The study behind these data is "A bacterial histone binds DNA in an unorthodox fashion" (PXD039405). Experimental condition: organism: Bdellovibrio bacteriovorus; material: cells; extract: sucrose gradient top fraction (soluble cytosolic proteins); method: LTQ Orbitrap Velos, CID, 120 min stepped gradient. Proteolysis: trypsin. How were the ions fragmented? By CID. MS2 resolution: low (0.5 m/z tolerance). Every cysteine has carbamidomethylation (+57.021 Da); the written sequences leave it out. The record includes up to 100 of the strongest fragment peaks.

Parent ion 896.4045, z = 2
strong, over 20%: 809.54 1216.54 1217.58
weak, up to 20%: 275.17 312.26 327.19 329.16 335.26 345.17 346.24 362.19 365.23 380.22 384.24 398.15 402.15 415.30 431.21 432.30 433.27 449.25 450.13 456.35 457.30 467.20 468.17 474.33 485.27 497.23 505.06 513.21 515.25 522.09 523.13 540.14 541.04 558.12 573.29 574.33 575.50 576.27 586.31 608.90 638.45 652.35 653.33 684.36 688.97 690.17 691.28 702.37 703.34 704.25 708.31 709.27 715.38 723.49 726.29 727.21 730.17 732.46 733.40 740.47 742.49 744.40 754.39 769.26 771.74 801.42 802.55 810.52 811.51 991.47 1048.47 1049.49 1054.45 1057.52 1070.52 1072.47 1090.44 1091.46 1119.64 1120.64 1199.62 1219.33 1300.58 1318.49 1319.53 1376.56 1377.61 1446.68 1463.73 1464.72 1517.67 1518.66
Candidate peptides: {"SSGPSCPACSVEVQAGAK": "99%"}
Elemental formula: C71H118N22O28S2 | Mass error: +1.0 ppm | Explained intensity: 78% | Cleavages seen: 11 of 17 | Protein: Putative regulatory protein (Bd2879, Q6MJA2) | Neutral mass: 1790.794 Da | Order taken from the database: G3-S5, C9-S10, G16-K18
Explained peaks:
| m/z | ion |
|---|---|
| 346.24 | y4 |
| 474.33 | y5 |
| 573.29 | y6 |
| 702.37 | y7 |
| 801.42 | y8 |
| 1048.47 | y10 |
| 1119.64 | y11 |
| 1216.54 | y12 |
| 608.90 | y12++ |
| 1376.56 | y13 |
| 688.97 | y13++ |
| 809.54 | y16++ |
| 576.27 | b6 |
| 744.40 | b8 |
| 1090.44 | b11 |
| 1219.33 | b12 |
| 1318.49 | b13 |
| 1517.67 | b15 |
| 457.30 | y5-NH3 |
| 558.12 | b6-H2O |
| 726.29 | b8-H2O |
| 1072.47 | b11-H2O |
| 574.33 | y6 iso1 |
| 703.34 | y7 iso1 |
| 727.21 | b8-H2O iso1 |
| 802.55 | y8 iso1 |
| 1049.49 | y10 iso1 |
| 1091.46 | b11 iso1 |
| 1120.64 | y11 iso1 |
| 1217.58 | y12 iso1 |
| 1319.53 | b13 iso1 |
| 1377.61 | y13 iso1 |
| 1518.66 | b15 iso1 |